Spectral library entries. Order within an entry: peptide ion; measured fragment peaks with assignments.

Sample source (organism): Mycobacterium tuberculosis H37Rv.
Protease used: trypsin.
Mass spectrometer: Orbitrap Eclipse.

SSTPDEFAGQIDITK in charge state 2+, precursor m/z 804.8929
120.081 3 imm. F
127.039 2
129.066 2
129.102 4 y(1)-H2O
136.076 2
147.113 3 y(1)
175.119 8
181.656 2
185.092 3
186.088 3
212.103 2
213.087 7
230.114 5
248.161 5 y(2)
258.109 3 b(3)-H2O
286.166 5
292.175 2
296.124 2
330.192 100
342.130 7
348.157 3
361.247 2 y(3)
373.237 2
427.245 3
447.225 3
457.257 11
463.169 2
463.268 6
464.194 2
476.274 5 y(4)
481.273 4
489.202 3
499.276 9
500.271 2
517.279 5
535.288 4
589.356 5 y(5)
625.321 2
660.380 3
661.383 4
667.336 3 y(12)++
668.363 3
679.330 3
740.395 2
774.438 8 y(7)
787.402 4
841.378 2
845.477 8 y(8)
973.425 2
992.535 7 y(9)
993.517 3
997.547 7
1019.418 2
1063.533 2
1064.530 3
1065.526 4
1121.587 3 y(10)
1141.581 3
1236.600 4 y(11)
1279.659 3
1303.651 3
1333.656 3 y(12)
1334.664 3 y(12) isotope
1378.752 2
Certainty: very strong

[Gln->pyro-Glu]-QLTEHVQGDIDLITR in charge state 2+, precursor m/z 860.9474
110.071 63 imm. H
120.081 11
129.102 9
136.075 6
157.133 7
158.092 6 y(1)-NH3
175.119 36 y(1)
181.663 6
201.123 6 int(DI-CO)
209.139 18 int(HV-CO)
213.087 10 int(TE-H2O)
221.103 12
226.119 6
229.118 6 int(DI)
231.098 6 int(TE)
237.135 14 int(HV)
240.134 7
242.150 7
249.098 9 int(EH-H2O)
254.150 5
259.140 12 y(2)-NH3
267.109 14 int(EH)
274.187 7
276.167 10 y(2)
308.161 5 b(3)-H2O
326.171 9 b(3)
330.192 79
366.178 5 int(EHV)
368.158 7 int(TEH)
389.251 8 y(3)
437.208 6 b(4)-H2O
454.236 6
457.255 12
502.336 77 y(4)
512.199 5
514.252 6
546.270 7
564.279 70 a(5)
574.266 8 b(5)-H2O
592.275 100 b(5)
617.363 8 y(5)
633.845 11 y(11)++
634.338 6
645.337 6
663.347 19 a(6)
691.342 25 b(6)
700.376 9
730.448 46 y(6)
819.399 15 b(7)
845.470 10 y(7)
852.444 5
902.496 57 y(8)
914.503 13
991.456 12 b(9)
1012.544 18 y(9)-H2O
1013.538 47
1014.527 14
1030.554 84 y(9)
1084.611 7
1094.587 8
1129.621 74 y(10)
1219.566 15 b(11)
1252.697 19
1266.683 17 y(11)
Certainty: very strong

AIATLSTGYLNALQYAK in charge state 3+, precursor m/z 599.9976
110.071 15
120.081 28
127.086 11
129.102 25 y(1)-H2O
130.086 12 y(1)-NH3
136.075 45 imm. Y
143.117 12
147.114 17 y(1)
157.133 75 a(2)
173.129 12
174.931 9
175.119 27
181.657 39
183.150 10
185.128 31 b(2)
185.166 10
185.781 10
186.124 20
187.144 15
199.181 11
201.123 17 y(2)-NH3
215.140 12
218.150 11 y(2)
226.118 10
235.119 12
242.152 11
256.126 10
268.167 12
288.203 11
290.008 10
295.145 10
299.173 16 int(LNA)
330.191 28
339.203 15 b(4)-H2O
355.199 10
381.214 31 y(3)
396.290 25
397.295 57
413.286 15
414.295 19
415.304 23
430.295 24
431.299 63
432.309 63
433.314 100
491.267 9
492.240 11 y(4)-NH3
509.274 34 y(4)
564.356 70
581.346 11
582.362 61
622.358 36 y(5)
677.331 12
685.481 20
693.399 23 y(6)
697.380 11 b(8)-H2O
724.391 10
773.395 11
790.409 12 y(7)-NH3
807.436 53 y(7)
920.530 17 y(8)
1140.599 16 y(10)
1241.624 11
1328.699 11 y(12)
Certainty: very strong

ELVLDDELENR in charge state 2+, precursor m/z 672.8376
119.081 17
120.081 57
129.102 11
136.076 12
143.118 11
158.093 17 y(1)-NH3
165.102 19
171.077 11
171.114 11
173.129 11
175.119 87 y(1)
181.659 19
183.113 12
185.165 20
186.087 11
195.076 14
197.129 23
201.098 22
201.123 17
215.139 76 a(2)
225.124 26 b(2)-H2O
226.119 12
229.119 20
230.114 60
240.135 12
243.135 51 b(2)
244.093 30
249.159 12
264.099 11
276.135 25
289.162 17 y(2)
324.191 16 b(3)-H2O
329.185 11
330.192 100
342.206 12 b(3)
357.176 49 int(LEN)
358.156 24
375.178 36
458.230 12
466.241 22
531.291 25 y(4)
560.261 42
586.286 30
651.345 11
660.330 26 y(5)
685.355 21
688.325 35
694.329 14
775.361 45 y(6)
801.406 23
802.434 12
814.412 12
844.443 14
888.426 27
889.470 21
890.388 77 y(7)
945.456 69
1003.471 95 y(8)
1016.495 24
1019.467 11
1020.468 17
1102.540 35 y(9)
1117.554 13
1204.579 13
Certainty: very strong

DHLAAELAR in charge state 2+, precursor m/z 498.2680
110.071 13 imm. H
120.081 18
129.102 10
130.086 5
136.075 10
141.102 5
147.113 5
155.081 7
157.133 29
158.093 5 y(1)-NH3
175.119 26 y(1)
181.661 5
183.076 6
183.113 9
183.149 11
185.128 27
185.165 5
187.108 9
201.087 16
201.123 5
211.145 8
215.139 5
218.150 6
225.098 13 a(2)
233.129 19
233.164 5
235.082 6 b(2)-H2O
236.067 11
243.134 7
253.093 62 b(2)
256.166 15 int(LAA)
261.123 6
268.166 6
272.125 12 int(AAE)
289.188 6
296.161 12 int(AEL-H2O)
314.172 37 int(AEL)
326.136 7
330.147 5
330.192 100
340.188 4
348.162 5 b(3)-H2O
359.242 6 y(3)
366.180 15 b(3)
382.235 5
385.210 13 int(LAAE)
397.210 7
427.253 6
459.294 19
506.308 8
524.321 5
559.322 10 y(5)
572.378 16
630.358 45 y(6)
650.353 5
658.390 14
665.371 12
668.361 16
736.403 26
743.443 39 y(7)
792.392 5
853.505 5
899.466 20
950.453 7
Certainty: very strong